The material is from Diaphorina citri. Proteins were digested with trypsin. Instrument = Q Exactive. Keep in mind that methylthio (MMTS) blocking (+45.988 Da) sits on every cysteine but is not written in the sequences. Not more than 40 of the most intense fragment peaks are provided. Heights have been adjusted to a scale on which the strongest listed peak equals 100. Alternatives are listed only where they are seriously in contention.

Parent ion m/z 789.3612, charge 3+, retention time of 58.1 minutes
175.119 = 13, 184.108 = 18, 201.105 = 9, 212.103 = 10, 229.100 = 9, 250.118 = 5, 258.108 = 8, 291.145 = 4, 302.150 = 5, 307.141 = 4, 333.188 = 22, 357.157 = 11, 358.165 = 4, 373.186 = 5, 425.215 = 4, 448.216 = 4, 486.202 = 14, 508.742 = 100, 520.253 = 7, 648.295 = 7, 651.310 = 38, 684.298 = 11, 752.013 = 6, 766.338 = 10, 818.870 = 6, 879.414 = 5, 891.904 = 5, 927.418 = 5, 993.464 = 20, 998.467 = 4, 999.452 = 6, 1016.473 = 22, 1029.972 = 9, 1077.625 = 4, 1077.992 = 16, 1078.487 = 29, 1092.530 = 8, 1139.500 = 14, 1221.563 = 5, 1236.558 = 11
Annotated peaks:
175.119  y1
184.108  a2
212.103  b2
291.145  b3-H2O
302.150  int PGF
333.188  y3
373.186  int PGFA
448.216  y4
508.742  y9²⁺
520.253  int PGFAF
648.295  y6
684.298  int PRDAED
891.904  y15²⁺
927.418  y16²⁺
998.467  y9-H2O
999.452  y9-NH3
1016.473  y9
1077.992  y19²⁺
1078.487  y19²⁺+i
Rank 1: NPPGFAFVEFEDPRDAEDSAR, probable
Chemical formula: C104H148N28O36 | Precursor mass error: +0.3 ppm | Backbone bonds with an ion: 8 of 20 | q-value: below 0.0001 | Protein match: RNA-binding protein 1 (LOC103521630, A0A1S3DNA9)